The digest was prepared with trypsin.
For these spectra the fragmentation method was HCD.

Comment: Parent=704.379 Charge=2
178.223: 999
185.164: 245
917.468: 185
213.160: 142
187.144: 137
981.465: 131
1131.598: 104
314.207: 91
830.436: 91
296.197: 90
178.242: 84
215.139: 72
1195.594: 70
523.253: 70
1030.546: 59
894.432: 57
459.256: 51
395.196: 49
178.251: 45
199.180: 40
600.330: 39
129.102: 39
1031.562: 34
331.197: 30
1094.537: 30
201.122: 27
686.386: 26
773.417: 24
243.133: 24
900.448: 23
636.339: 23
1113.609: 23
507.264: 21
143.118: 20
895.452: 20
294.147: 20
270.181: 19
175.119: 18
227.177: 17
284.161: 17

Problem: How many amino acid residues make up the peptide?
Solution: Residue count: 14.

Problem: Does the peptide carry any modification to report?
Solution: Yes, it carries oxidation on M13.

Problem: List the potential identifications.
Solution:
1. VITLSGSNLGATM[+15.9949]K, 0.99

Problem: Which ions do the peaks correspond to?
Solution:
294.147: y2
395.196: y3
523.253: y5
636.339: y6
894.432: y9
981.465: y10
1195.594: y12
213.160: b2
314.207: b3
129.102: y1-H2O
331.197: y3-CH4SO
459.256: y5-CH4SO
686.386: y7-CH4SO
773.417: y8-CH4SO
830.436: y9-CH4SO
917.468: y10-CH4SO
1030.546: y11-CH4SO
1131.598: y12-CH4SO
296.197: b3-H2O
185.164: a2

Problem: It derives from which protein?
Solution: Uncharacterized protein At1g63310 (At1g63310, Q9C8T5), residues 52 to 65.